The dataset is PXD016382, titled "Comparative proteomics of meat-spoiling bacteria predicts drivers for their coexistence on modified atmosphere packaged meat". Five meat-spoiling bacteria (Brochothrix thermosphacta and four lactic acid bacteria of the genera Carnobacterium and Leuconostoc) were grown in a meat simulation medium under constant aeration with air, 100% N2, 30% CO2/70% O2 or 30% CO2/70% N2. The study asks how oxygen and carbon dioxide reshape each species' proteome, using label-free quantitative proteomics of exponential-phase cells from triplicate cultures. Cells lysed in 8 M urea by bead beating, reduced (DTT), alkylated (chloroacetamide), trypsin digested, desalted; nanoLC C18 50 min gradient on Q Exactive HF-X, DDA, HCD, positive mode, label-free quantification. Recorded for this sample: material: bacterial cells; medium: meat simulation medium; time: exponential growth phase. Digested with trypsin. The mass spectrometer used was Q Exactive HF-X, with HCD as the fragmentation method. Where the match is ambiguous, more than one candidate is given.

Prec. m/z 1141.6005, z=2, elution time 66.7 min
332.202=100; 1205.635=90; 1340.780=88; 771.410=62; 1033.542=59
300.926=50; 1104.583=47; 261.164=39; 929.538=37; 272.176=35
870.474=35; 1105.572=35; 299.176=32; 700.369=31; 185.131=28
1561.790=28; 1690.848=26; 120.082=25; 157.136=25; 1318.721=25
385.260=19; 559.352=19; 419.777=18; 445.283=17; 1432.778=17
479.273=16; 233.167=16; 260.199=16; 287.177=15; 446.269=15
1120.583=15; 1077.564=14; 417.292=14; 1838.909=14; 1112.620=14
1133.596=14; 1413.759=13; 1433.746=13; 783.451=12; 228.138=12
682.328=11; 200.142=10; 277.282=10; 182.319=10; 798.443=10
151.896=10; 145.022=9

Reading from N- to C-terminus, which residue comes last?
R, that is, arginine.

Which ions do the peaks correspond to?
120.082 F immonium, 157.136 internal-AI-CO, 185.131 internal-AI, 200.142 internal-NL-CO, 228.138 internal-NL, 233.167 a2, 261.164 b2, 272.176 y2, 332.202 b3, 385.260 y3, 417.292 a4, 445.283 b4, 479.273 internal-FAIF, 700.369 y6, 771.410 y7, 870.474 y8, 1033.542 y9, 1077.564 b9, 1104.583 y10, 1205.635 y11, 1318.721 y12, 1432.778 y13, 1561.790 y14, 1690.848 y15

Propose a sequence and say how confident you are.
LFAIFEENLTAYVAGEELPR 99%